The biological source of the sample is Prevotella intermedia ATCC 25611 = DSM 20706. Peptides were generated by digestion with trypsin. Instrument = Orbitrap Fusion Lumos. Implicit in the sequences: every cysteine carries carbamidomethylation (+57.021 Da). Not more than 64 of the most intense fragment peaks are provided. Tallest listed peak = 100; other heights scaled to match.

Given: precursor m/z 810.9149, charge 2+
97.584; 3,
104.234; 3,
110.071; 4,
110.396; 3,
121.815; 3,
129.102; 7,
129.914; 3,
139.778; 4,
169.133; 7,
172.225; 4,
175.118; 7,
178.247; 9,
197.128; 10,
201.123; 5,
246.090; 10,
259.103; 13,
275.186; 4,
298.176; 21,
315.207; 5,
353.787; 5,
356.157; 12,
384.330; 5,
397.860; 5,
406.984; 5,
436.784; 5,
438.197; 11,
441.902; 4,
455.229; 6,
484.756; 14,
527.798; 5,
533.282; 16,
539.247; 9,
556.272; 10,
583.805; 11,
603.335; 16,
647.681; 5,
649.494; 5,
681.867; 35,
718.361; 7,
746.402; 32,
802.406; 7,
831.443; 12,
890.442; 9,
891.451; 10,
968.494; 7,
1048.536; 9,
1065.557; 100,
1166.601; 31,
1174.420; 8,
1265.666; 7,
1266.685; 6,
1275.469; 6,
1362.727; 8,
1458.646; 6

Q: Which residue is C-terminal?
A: Arginine (R).

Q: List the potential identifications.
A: SGNPVTPHLDWNKR
Confidence: almost certain, 99%

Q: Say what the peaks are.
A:
175.118: y1
603.335: y4
718.361: y5
831.443: y6
484.756: y7^2
1065.557: y8
533.282: y8^2
1166.601: y9
583.805: y9^2
1265.666: y10
1362.727: y11
681.867: y11^2
259.103: b3
356.157: b4
455.229: b5
556.272: b6
1048.536: y8-NH3
438.197: b5-NH3
539.247: b6-NH3
802.406: p-NH3^2
169.133: int PV-CO
197.128: int PV
201.123: int VT
298.176: int PVT
110.071: immonium H

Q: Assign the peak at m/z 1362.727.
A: Peak m/z 1362.727 -> y11: the last 11 residues (PVTPHLDWNKR), charge 1+.

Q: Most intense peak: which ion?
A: The peak at m/z 1065.557 belongs to y8, i.e. the last 8 residues (PHLDWNKR), charge 1+.